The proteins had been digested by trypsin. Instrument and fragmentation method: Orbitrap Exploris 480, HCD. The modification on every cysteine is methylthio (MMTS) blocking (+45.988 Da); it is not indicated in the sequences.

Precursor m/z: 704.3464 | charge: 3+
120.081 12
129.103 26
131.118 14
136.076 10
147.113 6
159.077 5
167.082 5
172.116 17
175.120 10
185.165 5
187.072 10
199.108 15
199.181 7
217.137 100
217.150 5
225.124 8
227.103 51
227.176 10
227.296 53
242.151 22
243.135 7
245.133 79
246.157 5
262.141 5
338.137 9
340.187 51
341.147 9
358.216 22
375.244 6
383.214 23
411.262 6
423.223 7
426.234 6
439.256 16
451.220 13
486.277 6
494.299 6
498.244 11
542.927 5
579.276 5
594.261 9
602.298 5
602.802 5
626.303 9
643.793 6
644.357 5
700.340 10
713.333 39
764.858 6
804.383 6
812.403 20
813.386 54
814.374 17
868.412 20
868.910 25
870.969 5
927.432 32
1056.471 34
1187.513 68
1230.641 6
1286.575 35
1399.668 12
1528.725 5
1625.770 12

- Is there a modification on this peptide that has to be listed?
  No modifications to list.

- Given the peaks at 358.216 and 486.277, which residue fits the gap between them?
  Subtraction gives 128.061, which matches the residue mass of glutamine (Q) (128.059).

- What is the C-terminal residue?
  Arginine [R].

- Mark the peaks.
  y_1 at 175.120, y_2 at 246.157, y_3 at 383.214, y_4 at 498.244, y_5 at 626.303, y_6 at 713.333, y_7 at 812.403, y_8 at 927.432, y_9 at 1056.471, y_10 at 1187.513, y_10++ at 594.261, y_11 at 1286.575, y_11++ at 643.793, y_12 at 1399.668, y_12++ at 700.340, y_13 at 1528.725, y_13++ at 764.858, y_14 at 1625.770, y_14++ at 813.386, b_2 at 245.133, b_3 at 358.216, b_4 at 486.277, y_14-H2O++ at 804.383, y_15-H2O++ at 868.412, y_15-NH3++ at 868.910, a_2 at 217.137, internal PE-CO at 199.108, internal LL-CO at 199.181, internal EL-H2O at 225.124, internal PE at 227.103, internal LL at 227.176, internal LQ at 242.151, internal EL at 243.135, internal PEL at 340.187, internal PELV at 439.256

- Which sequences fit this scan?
  MLLQPELVMEDVSQDHAR
Estimated probability: 99%